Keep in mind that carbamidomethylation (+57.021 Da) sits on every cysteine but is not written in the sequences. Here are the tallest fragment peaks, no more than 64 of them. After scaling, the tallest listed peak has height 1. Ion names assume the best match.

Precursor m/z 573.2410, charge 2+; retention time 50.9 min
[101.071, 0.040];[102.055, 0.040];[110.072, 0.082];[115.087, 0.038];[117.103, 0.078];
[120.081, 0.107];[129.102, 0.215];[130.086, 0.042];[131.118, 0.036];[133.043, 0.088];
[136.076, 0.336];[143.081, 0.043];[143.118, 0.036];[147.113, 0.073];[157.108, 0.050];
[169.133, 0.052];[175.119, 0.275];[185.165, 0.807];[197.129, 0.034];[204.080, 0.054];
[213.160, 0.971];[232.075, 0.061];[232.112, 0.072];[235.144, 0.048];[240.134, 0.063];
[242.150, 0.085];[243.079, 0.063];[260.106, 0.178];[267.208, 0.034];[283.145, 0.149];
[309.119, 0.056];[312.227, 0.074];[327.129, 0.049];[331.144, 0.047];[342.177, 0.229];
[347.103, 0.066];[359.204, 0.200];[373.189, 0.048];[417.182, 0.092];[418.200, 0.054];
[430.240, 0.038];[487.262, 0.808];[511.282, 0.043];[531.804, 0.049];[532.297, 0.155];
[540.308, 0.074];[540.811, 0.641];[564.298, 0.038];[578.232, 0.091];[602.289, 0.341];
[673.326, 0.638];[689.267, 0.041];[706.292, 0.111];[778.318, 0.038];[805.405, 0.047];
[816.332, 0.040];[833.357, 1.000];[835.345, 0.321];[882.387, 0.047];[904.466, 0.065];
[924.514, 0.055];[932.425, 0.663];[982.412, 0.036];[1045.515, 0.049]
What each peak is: imm(E) (102.055) | imm(F) (120.081) | imm(Y) (136.076) | y1-H2O (157.108) | y1 (175.119) | a2 (283.145) | y6 (778.318) | y7 (835.345) | y8 (982.412)
Peptide: YFGTEEEDR (good)
Elemental formula: C49H68N12O20
Matched intensity: 13%
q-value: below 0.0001
Likely interfering peptide: VLVCADGAPSR/2 at m/z 572.79, with b2 (213.160) | b3 (312.227) | y3 (359.204) | y4 (430.240) | y5 (487.262) | y6 (602.289) | y7 (673.326) | y8 (833.357) | y9 (932.425) | y10 (1045.515)

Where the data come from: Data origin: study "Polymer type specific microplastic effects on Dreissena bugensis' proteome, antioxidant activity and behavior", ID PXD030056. Sample source (organism): Dreissena rostriformis bugensis. Conditions of this sample: material: digestive gland. The proteins underwent trypsin digestion. MS instrument: Q Exactive HF-X.